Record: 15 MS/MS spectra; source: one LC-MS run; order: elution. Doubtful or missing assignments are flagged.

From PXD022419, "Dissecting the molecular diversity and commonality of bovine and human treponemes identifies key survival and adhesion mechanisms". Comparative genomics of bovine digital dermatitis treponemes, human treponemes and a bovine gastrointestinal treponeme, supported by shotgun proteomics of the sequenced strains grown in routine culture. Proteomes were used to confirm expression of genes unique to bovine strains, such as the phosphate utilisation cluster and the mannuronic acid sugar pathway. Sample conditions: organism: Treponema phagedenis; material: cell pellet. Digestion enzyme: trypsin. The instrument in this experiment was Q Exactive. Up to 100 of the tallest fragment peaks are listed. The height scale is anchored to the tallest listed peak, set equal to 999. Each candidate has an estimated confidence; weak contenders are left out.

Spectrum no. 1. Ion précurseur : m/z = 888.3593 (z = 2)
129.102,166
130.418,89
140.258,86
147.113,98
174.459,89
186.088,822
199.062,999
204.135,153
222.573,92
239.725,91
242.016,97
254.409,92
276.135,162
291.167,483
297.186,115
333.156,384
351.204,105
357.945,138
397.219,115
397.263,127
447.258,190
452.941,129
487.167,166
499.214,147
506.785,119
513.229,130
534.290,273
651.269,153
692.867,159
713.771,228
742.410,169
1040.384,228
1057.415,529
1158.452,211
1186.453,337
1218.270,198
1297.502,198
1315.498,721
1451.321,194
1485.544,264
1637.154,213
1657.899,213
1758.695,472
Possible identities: {"ANFQEENSNNEGESGK and a sodium ion in place of a proton (+21.982 Da), position not fixed by the fragments": 0.90}
Fragment matches: 147.11 (y1) | 204.14 (y2) | 291.17 (y3) | 499.21 (y5) | 1057.42 (y10) | 1186.45 (y11) | 1315.50 (y12) | 186.09 (b2) | 333.16 (b3) | 1485.54 (b13) | 129.10 (y1-H2O) | 1040.38 (y10-NH3) | 1297.50 (y12-H2O) | 713.77 (y13-NH3++) | 276.14 (int(FQ))

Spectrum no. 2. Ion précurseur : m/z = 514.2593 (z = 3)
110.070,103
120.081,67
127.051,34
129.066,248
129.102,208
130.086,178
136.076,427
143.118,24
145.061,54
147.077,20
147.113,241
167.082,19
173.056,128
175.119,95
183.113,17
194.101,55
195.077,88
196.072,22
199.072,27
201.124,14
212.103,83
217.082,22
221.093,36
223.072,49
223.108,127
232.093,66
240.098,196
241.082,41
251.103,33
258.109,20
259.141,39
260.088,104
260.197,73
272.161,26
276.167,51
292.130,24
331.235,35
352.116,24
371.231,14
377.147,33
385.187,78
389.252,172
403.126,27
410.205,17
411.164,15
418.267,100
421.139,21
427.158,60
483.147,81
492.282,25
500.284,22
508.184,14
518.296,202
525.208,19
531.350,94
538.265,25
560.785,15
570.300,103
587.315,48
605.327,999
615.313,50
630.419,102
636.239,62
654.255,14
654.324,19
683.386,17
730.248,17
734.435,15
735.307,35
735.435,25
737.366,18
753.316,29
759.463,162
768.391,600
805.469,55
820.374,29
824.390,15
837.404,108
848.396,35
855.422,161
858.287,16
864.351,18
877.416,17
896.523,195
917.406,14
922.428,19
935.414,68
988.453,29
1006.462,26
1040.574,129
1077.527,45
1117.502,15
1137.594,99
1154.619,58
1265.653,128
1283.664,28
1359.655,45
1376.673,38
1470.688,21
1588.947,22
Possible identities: {"EQENGSHEVLSAIK": 0.75}
Fragment matches: 147.11 (y1) | 260.20 (y2) | 331.24 (y3) | 418.27 (y4) | 531.35 (y5) | 630.42 (y6) | 759.46 (y7) | 896.52 (y8) | 492.28 (y9++) | 1040.57 (y10) | 1154.62 (y11) | 1283.66 (y12) | 258.11 (b2) | 129.10 (y1-H2O) | 130.09 (y1-NH3) | 201.12 (y4-NH3++) | 371.23 (y7-H2O++) | 1137.59 (y11-NH3) | 1265.65 (y12-H2O) | 240.10 (b2-H2O) | 241.08 (b2-NH3) | 272.16 (int(LSA)) | 411.16 (int(GSHE)) | 110.07 (Imm-H)

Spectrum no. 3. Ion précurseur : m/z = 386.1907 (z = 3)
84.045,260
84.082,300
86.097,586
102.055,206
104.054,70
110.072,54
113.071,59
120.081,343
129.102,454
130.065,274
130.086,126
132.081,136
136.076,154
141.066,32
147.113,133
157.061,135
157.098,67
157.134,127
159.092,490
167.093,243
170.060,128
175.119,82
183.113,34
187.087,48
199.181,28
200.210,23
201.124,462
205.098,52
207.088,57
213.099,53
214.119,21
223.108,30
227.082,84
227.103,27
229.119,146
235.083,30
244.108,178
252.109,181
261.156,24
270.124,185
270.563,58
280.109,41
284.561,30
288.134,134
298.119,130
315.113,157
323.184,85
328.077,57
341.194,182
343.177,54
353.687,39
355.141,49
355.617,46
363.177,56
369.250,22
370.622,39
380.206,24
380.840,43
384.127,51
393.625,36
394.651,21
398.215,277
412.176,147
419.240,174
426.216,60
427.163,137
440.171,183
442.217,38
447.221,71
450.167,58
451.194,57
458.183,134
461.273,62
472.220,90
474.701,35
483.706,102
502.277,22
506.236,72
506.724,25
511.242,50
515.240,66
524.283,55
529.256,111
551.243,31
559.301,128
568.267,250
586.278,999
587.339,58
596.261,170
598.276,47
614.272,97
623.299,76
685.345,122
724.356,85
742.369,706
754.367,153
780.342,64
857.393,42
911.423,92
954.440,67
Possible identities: {"VEWGVGMGH[+57.0215]K": 0.75}
Fragment matches: 147.11 (y1) | 341.19 (y2) | 398.22 (y3) | 529.26 (y4) | 586.28 (y5) | 685.35 (y6) | 343.18 (y6++) | 742.37 (y7) | 229.12 (b2) | 472.22 (b4) | 129.10 (y1-H2O) | 130.09 (y1-NH3) | 323.18 (y2-H2O) | 380.21 (y3-H2O) | 363.18 (y7-NH3++) | 911.42 (y8-NH3) | 201.12 (a2) | 214.12 (int(GVG)) | 440.17 (int(GMGH[+57.0215])) | 84.05 (Imm-E-H2O) | 84.08 (Imm-K-NH3) | 102.06 (Imm-E) | 104.05 (Imm-M) | 110.07 (Imm-H) | 159.09 (Imm-W)

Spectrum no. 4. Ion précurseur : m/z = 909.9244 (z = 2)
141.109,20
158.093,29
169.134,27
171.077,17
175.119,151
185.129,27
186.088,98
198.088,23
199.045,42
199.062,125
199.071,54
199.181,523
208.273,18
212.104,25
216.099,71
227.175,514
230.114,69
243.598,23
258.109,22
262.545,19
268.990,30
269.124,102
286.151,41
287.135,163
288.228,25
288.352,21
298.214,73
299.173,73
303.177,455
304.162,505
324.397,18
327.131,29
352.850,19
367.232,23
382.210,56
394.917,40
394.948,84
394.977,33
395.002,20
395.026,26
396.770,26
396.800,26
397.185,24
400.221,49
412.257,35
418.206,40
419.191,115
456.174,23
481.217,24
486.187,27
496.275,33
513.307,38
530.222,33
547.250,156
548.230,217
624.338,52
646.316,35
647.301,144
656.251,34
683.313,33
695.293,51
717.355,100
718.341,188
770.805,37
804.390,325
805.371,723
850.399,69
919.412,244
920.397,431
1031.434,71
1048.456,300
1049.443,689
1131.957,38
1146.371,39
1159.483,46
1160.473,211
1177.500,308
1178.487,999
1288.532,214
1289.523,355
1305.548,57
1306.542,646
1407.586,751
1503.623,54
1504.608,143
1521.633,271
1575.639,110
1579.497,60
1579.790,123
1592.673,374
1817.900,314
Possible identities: {"ILANTQEEDSAVEDQ[+0.9840]R": 0.98}
Molecular formula: C73H119N21O33; Monoisotopic mass: 1817.8279 Da; Intensity explained: 71%
Fragment matches: 175.12 (y1) | 304.16 (y2) | 419.19 (y3) | 548.23 (y4) | 647.30 (y5) | 718.34 (y6) | 805.37 (y7) | 920.40 (y8) | 1049.44 (y9) | 1178.49 (y10) | 1306.54 (y11) | 1407.59 (y12) | 1521.63 (y13) | 1592.67 (y14) | 227.18 (b2) | 298.21 (b3) | 412.26 (b4) | 513.31 (b5) | 158.09 (y1-NH3) | 286.15 (y2-H2O) | 287.14 (y2-NH3) | 530.22 (y4-H2O) | 1031.43 (y9-H2O) | 1160.47 (y10-H2O) | 1288.53 (y11-H2O) | 1289.52 (y11-NH3) | 695.29 (y12-H2O++) | 1503.62 (y13-H2O) | 1504.61 (y13-NH3) | 1575.64 (y14-NH3) | 496.28 (b5-NH3) | 624.34 (b6-NH3) | 199.18 (a2) | 185.13 (int(LA)) | 186.09 (int(AN)) | 198.09 (int(NT-H2O)) | 212.10 (int(TQ-H2O)) | 216.10 (int(NT)) | 230.11 (int(TQ)) | 258.11 (int(QE)) | 299.17 (int(LAN)) | 400.22 (int(LANT))

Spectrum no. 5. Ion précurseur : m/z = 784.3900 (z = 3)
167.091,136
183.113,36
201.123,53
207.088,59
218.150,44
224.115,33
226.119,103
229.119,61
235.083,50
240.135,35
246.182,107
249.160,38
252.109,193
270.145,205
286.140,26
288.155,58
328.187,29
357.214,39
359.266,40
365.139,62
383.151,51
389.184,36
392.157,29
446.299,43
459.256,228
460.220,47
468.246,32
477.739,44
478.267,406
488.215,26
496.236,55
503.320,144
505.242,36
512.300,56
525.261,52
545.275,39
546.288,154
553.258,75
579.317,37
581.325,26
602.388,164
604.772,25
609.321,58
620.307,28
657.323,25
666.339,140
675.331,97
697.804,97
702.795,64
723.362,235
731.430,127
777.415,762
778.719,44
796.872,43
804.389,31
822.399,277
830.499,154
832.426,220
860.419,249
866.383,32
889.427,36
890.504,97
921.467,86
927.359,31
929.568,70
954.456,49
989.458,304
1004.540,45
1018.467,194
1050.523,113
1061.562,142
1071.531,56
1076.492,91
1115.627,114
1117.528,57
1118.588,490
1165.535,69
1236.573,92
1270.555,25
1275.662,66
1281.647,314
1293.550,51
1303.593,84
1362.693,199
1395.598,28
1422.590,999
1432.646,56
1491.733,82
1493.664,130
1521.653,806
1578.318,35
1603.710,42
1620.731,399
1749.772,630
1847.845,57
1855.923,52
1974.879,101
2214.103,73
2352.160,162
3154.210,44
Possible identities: {"HNMILGH[+57.0215]ESC[+57.0215]GEVVEVGSLVK": 0.70}
Fragment matches: 246.18 (y2) | 359.27 (y3) | 446.30 (y4) | 503.32 (y5) | 602.39 (y6) | 731.43 (y7) | 830.50 (y8) | 929.57 (y9) | 1115.63 (y11) | 1275.66 (y12) | 1362.69 (y13) | 1491.73 (y14) | 1855.92 (y17) | 1050.52 (y19++) | 2214.10 (y20) | 252.11 (b2) | 383.15 (b3) | 496.24 (b4) | 609.32 (b5) | 666.34 (b6) | 860.42 (b7) | 989.46 (b8) | 1076.49 (b9) | 1293.55 (b11) | 1422.59 (b12) | 1521.65 (b13) | 1620.73 (b14) | 1749.77 (b15) | 357.21 (y7-H2O++) | 235.08 (b2-NH3) | 365.14 (b3-H2O) | 702.80 (b12-H2O++) | 1603.71 (b14-NH3) | 866.38 (b15-H2O++) | 1974.88 (b18-H2O) | 224.12 (a2) | 581.33 (a5) | 832.43 (a7) | 1493.66 (a13) | 778.72 (precursor-NH3+++) | 183.11 (int(SL-H2O)) | 201.12 (int(SL)) | 229.12 (int(EV)) | 286.14 (int(GEV)) | 328.19 (int(EVV))

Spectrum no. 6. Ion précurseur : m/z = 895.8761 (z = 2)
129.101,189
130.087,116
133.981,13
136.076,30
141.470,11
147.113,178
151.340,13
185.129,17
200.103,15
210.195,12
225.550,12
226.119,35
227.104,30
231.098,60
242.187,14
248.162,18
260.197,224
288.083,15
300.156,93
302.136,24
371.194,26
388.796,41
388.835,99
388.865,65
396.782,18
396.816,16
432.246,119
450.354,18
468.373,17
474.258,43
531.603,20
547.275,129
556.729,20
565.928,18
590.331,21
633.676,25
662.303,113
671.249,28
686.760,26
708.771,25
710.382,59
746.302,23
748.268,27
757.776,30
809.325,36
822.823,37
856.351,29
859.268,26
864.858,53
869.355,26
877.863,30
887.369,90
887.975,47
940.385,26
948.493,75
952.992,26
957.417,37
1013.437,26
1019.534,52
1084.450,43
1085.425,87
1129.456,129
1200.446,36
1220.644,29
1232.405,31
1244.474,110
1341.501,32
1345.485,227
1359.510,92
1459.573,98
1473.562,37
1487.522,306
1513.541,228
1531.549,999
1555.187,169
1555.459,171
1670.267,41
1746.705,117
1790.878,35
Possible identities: {"ADIAQSFATADDDGDIK + a calcium ion in place of two protons (+37.947 Da) (site open)": 0.40}
Fragment matches: 147.11 (y1) | 260.20 (y2) | 432.25 (y4) | 547.28 (y5) | 662.30 (y6) | 746.30 (y14++) | 300.16 (b3) | 371.19 (b4) | 1129.46 (b11) | 1244.47 (b12) | 1359.51 (b13) | 1531.55 (b15) | 129.10 (y1-H2O) | 130.09 (y1-NH3) | 242.19 (y2-H2O) | 1341.50 (b13-H2O) | 1513.54 (b15-H2O) | 887.37 (precursor-NH3++) | 185.13 (int(IA)) | 200.10 (int(AQ)) | 288.08 (int(DDG))

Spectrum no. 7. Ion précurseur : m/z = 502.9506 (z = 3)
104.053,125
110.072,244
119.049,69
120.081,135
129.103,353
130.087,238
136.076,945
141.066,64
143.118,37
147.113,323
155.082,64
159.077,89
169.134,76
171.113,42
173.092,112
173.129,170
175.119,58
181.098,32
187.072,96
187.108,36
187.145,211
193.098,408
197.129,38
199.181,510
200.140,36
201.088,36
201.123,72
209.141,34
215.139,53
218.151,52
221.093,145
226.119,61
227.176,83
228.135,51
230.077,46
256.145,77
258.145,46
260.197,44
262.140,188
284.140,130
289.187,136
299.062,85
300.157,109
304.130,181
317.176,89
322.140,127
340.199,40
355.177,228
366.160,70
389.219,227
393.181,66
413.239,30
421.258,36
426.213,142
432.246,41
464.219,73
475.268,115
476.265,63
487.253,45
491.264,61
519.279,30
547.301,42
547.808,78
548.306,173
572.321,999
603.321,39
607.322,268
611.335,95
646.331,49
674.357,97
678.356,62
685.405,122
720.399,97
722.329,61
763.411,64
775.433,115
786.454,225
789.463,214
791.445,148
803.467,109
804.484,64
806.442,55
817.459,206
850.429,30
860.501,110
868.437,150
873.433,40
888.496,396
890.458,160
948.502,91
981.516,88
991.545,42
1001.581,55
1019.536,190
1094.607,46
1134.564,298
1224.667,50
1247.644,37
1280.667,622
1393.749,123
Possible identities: {"IIGELIH[+57.0215]PIAMDK": 0.90}
Molecular formula: C68H115N17O19S; Monoisotopic mass: 1505.8276 Da; Intensity explained: 28%
Fragment matches: 147.11 (y1) | 262.14 (y2) | 393.18 (y3) | 464.22 (y4) | 674.36 (y6) | 868.44 (y7) | 981.52 (y8) | 491.26 (y8++) | 1094.61 (y9) | 547.81 (y9++) | 1280.67 (y11) | 1393.75 (y12) | 227.18 (b2) | 413.24 (b4) | 129.10 (y1-H2O) | 130.09 (y1-NH3) | 850.43 (y7-H2O) | 603.32 (y10-H2O++) | 199.18 (a2) | 300.16 (int(IGE)) | 421.26 (int(LIH[+57.0215])) | 476.27 (int(H[+57.0215]PIA)) | 104.05 (Imm-M) | 110.07 (Imm-H)

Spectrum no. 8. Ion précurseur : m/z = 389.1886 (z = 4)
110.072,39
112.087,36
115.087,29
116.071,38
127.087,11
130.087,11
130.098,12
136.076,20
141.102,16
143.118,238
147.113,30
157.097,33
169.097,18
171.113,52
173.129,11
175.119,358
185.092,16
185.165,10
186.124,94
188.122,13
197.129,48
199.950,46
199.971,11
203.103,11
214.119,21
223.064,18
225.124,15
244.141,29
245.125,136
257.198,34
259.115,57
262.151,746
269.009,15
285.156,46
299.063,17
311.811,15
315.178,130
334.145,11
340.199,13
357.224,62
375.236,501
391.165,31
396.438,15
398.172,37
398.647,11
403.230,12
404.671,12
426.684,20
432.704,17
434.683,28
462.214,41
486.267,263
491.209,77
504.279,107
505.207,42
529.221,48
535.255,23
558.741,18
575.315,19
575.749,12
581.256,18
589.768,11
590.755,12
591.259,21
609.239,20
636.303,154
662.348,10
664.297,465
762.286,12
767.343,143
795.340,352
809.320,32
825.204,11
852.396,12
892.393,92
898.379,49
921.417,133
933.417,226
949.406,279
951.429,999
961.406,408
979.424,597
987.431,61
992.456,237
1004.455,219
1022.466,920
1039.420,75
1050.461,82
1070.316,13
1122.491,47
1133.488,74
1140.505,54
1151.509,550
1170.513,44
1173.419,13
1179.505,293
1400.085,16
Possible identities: {"GLNVIEMPSAELSR with a calcium ion in place of two protons (+37.947 Da) (unlocalised)": 0.90}
Fragment matches: 175.12 (y1) | 262.15 (y2) | 375.24 (y3) | 188.12 (y3++) | 504.28 (y4) | 575.32 (y5) | 662.35 (y6) | 529.22 (y9++) | 1170.51 (y10) | 171.11 (b2) | 285.16 (b3) | 664.30 (b6) | 795.34 (b7) | 892.39 (b8) | 979.42 (b9) | 1050.46 (b10) | 1179.51 (b11) | 244.14 (y2-H2O) | 245.13 (y2-NH3) | 357.22 (y3-H2O) | 486.27 (y4-H2O) | 1039.42 (y9-H2O) | 961.41 (b9-H2O) | 143.12 (a2) | 636.30 (a6) | 767.34 (a7) | 951.43 (a9) | 1022.47 (a10) | 1151.51 (a11) | 157.10 (int(PS-CO)) | 185.09 (int(PS)) | 186.12 (int(NV-CO)) | 214.12 (int(NV)) | 112.09 (Imm-R-NH3)

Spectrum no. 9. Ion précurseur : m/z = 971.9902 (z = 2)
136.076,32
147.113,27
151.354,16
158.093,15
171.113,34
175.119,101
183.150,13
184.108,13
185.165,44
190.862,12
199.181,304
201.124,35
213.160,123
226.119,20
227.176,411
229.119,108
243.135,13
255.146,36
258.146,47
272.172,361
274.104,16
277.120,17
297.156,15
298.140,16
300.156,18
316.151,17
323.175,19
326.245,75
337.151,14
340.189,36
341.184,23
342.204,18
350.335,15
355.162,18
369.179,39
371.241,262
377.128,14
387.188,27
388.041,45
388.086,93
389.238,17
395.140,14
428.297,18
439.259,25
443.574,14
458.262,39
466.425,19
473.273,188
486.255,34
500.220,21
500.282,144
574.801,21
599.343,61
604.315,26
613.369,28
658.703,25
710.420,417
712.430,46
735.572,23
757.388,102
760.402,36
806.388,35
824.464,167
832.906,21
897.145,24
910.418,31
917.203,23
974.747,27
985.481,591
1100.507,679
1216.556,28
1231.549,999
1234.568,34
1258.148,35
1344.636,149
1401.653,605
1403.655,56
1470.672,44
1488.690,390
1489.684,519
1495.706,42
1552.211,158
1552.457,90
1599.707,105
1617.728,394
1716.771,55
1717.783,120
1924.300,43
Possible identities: {"LIVESGLMDC[+57.0215]N[+0.9840]PIEVPR": 0.99}
Molecular formula: C83H139N21O28S2; Monoisotopic mass: 1941.9540 Da; Intensity explained: 78%
Fragment matches: 175.12 (y1) | 272.17 (y2) | 371.24 (y3) | 500.28 (y4) | 613.37 (y5) | 710.42 (y6) | 985.48 (y8) | 1100.51 (y9) | 1231.55 (y10) | 1344.64 (y11) | 1401.65 (y12) | 1488.69 (y13) | 1617.73 (y14) | 227.18 (b2) | 326.25 (b3) | 599.34 (b6) | 712.43 (b7) | 158.09 (y1-NH3) | 255.15 (y2-NH3) | 1470.67 (y13-H2O) | 1599.71 (y14-H2O) | 199.18 (a2) | 171.11 (int(GL)) | 185.17 (int(IV-CO)) | 201.12 (int(VE-CO)) | 213.16 (int(IV)) | 229.12 (int(VE)) | 243.14 (int(IE)) | 258.15 (int(SGL)) | 274.10 (int(ESG)) | 298.14 (int(VES-H2O)) | 316.15 (int(VES)) | 340.19 (int(PIE)) | 342.20 (int(IVE)) | 387.19 (int(ESGL)) | 439.26 (int(PIEV)) | 1489.68 (y13 isotope)

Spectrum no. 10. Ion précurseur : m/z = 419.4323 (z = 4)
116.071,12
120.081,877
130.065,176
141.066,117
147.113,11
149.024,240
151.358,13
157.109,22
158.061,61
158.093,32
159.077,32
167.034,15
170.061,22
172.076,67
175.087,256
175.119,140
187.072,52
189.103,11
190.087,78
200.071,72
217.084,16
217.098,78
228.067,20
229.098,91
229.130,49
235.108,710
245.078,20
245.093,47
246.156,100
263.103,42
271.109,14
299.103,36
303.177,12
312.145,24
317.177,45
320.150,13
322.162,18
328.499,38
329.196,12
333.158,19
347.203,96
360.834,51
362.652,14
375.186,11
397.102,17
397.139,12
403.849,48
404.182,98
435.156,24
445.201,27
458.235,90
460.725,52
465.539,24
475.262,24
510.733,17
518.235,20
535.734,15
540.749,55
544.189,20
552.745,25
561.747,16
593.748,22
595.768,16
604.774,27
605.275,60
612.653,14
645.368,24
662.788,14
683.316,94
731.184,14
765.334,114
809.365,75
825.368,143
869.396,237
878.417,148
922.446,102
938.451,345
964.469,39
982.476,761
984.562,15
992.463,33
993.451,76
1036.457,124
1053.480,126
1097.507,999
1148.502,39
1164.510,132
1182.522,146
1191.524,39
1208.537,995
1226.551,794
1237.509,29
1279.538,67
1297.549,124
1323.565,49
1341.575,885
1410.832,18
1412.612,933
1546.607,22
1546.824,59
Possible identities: {"DFADEDIWGIQTAR with a calcium ion in place of two protons (+37.947 Da); the site is not settled": 0.90}
Fragment matches: 175.12 (y1) | 246.16 (y2) | 347.20 (y3) | 475.26 (y4) | 645.37 (y6) | 1097.51 (y9) | 1226.55 (y10) | 1341.58 (y11) | 1412.61 (y12) | 263.10 (b2) | 731.18 (b6) | 157.11 (y1-H2O) | 158.09 (y1-NH3) | 229.13 (y2-NH3) | 329.20 (y3-H2O) | 458.24 (y4-NH3) | 540.75 (y9-NH3++) | 1208.54 (y10-H2O) | 604.77 (y10-H2O++) | 1323.57 (y11-H2O) | 245.09 (b2-H2O) | 235.11 (a2) | 159.08 (int(AD-CO)) | 187.07 (int(AD)) | 217.08 (int(DE-CO)) | 245.08 (int(DE)) | 120.08 (Imm-F)

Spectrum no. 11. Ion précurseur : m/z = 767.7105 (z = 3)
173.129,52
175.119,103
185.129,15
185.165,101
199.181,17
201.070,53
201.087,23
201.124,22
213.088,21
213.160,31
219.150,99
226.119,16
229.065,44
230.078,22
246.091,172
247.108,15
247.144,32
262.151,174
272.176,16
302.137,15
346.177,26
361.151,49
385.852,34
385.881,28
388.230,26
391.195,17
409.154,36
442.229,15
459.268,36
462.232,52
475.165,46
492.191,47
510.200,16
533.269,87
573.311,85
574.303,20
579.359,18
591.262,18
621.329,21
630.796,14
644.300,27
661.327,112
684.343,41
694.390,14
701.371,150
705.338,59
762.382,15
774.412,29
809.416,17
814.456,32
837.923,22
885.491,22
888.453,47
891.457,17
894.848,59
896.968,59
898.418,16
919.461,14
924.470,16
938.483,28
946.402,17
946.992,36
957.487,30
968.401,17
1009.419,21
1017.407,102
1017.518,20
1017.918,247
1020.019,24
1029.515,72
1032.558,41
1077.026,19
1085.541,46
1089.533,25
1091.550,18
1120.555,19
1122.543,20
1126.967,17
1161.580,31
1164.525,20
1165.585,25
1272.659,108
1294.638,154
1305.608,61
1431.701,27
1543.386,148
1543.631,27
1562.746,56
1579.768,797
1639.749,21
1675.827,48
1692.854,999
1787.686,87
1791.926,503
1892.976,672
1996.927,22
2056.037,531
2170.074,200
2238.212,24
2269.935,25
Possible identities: {"MNYTVIGLDIAAENLQAAESR, carrying a sodium ion in place of a proton (+21.982 Da) at an undetermined site": 0.90}
Fragment matches: 175.12 (y1) | 262.15 (y2) | 391.20 (y3) | 462.23 (y4) | 533.27 (y5) | 661.33 (y6) | 774.41 (y7) | 888.45 (y8) | 1294.64 (y12) | 705.34 (y13++) | 1579.77 (y15) | 1692.85 (y16) | 1791.93 (y17) | 1892.98 (y18) | 946.99 (y18++) | 2056.04 (y19) | 2170.07 (y20) | 1085.54 (y20++) | 246.09 (b2) | 409.15 (b3) | 510.20 (b4) | 644.30 (y6-NH3) | 1164.53 (y11-NH3) | 1562.75 (y15-NH3) | 1675.83 (y16-NH3) | 837.92 (y16-H2O++) | 938.48 (y18-NH3++) | 1020.02 (y19-NH3++) | 1077.03 (y20-NH3++) | 229.07 (b2-NH3) | 492.19 (b4-H2O) | 591.26 (b5-H2O) | 173.13 (int(TV-CO)) | 185.13 (int(IA)) | 185.17 (int(VI-CO)) | 201.09 (int(AE)) | 201.12 (int(TV)) | 213.16 (int(VI))

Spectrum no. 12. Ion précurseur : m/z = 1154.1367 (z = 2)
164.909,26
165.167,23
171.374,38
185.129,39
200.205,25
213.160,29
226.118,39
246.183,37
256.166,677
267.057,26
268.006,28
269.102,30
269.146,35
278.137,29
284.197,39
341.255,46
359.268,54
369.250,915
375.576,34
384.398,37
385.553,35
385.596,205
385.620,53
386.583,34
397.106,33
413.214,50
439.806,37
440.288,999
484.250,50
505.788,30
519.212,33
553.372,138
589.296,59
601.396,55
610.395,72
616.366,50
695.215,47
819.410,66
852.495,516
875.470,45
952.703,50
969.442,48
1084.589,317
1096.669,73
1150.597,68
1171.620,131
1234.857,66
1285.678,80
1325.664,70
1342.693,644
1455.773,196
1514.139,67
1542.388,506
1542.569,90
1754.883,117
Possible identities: {"[+43.0058]-IVIALGGNALGNSPEEQLELVK": 0.90}
Molecular formula: C101H171N27O34; Monoisotopic mass: 2306.2482 Da; Intensity explained: 70%
Fragment matches: 246.18 (y2) | 359.27 (y3) | 601.40 (y5) | 1084.59 (y9) | 1171.62 (y10) | 1285.68 (y11) | 1342.69 (y12) | 1455.77 (y13) | 1754.88 (y17) | 256.17 (b2) | 369.25 (b3) | 440.29 (b4) | 553.37 (b5) | 610.40 (b6) | 852.50 (b9) | 1325.66 (y12-NH3) | 341.26 (a3) | 185.13 (int(IA)) | 213.16 (int(VI)) | 284.20 (int(VIA))

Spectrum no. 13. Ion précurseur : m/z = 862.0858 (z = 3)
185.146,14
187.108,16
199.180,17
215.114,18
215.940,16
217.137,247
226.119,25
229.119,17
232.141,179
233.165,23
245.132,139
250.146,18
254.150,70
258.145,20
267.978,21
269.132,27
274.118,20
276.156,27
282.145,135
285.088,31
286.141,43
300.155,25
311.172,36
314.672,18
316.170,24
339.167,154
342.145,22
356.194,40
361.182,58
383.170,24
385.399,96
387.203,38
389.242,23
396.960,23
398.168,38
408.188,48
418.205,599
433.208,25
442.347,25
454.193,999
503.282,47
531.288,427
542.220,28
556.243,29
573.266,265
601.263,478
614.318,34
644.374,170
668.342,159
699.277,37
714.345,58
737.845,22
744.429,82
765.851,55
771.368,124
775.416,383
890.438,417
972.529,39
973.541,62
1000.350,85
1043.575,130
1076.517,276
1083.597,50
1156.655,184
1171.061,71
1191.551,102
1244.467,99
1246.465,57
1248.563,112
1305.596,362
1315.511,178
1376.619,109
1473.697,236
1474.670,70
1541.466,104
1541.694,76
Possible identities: {"IMAADSNDSTTDAILADIIQNLEK, carrying a sodium ion in place of a proton (+21.982 Da) at an undetermined site": 0.90}
Fragment matches: 276.16 (y2) | 389.24 (y3) | 503.28 (y4) | 744.43 (y6) | 972.53 (y8) | 1043.58 (y9) | 1156.66 (y10) | 245.13 (b2) | 316.17 (b3) | 387.20 (b4) | 1244.47 (b12) | 1315.51 (b13) | 1541.69 (b15) | 258.15 (y2-H2O) | 614.32 (y5-NH3) | 217.14 (a2)

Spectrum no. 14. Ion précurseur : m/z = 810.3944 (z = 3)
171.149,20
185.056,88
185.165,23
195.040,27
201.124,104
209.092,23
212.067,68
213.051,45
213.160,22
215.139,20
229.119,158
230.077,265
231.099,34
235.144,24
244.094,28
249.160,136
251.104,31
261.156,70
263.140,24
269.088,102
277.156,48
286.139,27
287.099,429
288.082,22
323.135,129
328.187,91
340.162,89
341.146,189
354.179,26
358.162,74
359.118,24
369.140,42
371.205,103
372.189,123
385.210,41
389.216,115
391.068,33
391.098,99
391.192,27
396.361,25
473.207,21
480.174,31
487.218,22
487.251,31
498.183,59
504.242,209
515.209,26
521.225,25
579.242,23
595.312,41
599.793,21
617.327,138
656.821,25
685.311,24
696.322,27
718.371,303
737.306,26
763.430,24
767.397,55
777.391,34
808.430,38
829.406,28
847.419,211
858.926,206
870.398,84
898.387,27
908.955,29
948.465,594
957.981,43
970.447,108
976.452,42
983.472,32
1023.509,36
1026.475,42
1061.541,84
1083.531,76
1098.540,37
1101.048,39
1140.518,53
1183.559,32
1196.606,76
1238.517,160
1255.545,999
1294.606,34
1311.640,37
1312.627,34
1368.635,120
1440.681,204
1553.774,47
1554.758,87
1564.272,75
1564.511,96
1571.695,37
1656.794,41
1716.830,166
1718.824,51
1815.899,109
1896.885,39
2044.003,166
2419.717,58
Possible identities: {"DNGVEVVYLEDLITETLDQNK plus a sodium ion in place of a proton (+21.982 Da), site not determined": 0.90}
Fragment matches: 261.16 (y2) | 389.22 (y3) | 504.24 (y4) | 617.33 (y5) | 718.37 (y6) | 847.42 (y7) | 948.47 (y8) | 1061.54 (y9) | 1311.64 (y11) | 1440.68 (y12) | 1553.77 (y13) | 777.39 (y13++) | 1716.83 (y14) | 858.93 (y14++) | 1815.90 (y15) | 957.98 (y16++) | 2044.00 (y17) | 230.08 (b2) | 287.10 (b3) | 515.21 (b5) | 1255.55 (b11) | 1368.64 (b12) | 371.21 (y3-H2O) | 372.19 (y3-NH3) | 487.22 (y4-NH3) | 829.41 (y7-H2O) | 1294.61 (y11-NH3) | 212.07 (b2-H2O) | 213.05 (b2-NH3) | 269.09 (b3-H2O) | 369.14 (b4-NH3) | 498.18 (b5-NH3) | 696.32 (b7-NH3) | 1238.52 (b11-NH3) | 201.12 (int(VE-CO)) | 215.14 (int(IT)) | 229.12 (int(VE)) | 231.10 (int(TE)) | 235.14 (int(VY-CO)) | 244.09 (int(DQ)) | 249.16 (int(YL-CO)) | 263.14 (int(VY)) | 277.16 (int(YL)) | 286.14 (int(GVE)) | 328.19 (int(VEV)) | 385.21 (int(GVEV))

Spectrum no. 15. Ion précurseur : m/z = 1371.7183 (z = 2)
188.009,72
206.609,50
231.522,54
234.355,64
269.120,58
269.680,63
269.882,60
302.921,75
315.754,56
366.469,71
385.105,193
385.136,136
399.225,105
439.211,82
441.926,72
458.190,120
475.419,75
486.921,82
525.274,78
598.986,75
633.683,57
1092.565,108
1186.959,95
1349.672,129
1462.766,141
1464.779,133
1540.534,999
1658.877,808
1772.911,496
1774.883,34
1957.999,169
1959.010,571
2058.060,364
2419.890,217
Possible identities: {"GLN[+0.9840]GDLLVWNPVLQESLELSSMGIR as its M+1 isotope": 0.90}
Molecular formula: C121H197N31O39S; Monoisotopic mass: 2740.4106 Da; Intensity explained: 48%
Fragment matches: 1092.57 (y10) | 1349.67 (y12) | 1462.77 (y13) | 1658.88 (y15) | 1772.91 (y16) | 1959.01 (y17) | 2058.06 (y18) | 458.19 (b5) | 399.23 (int(GDLL))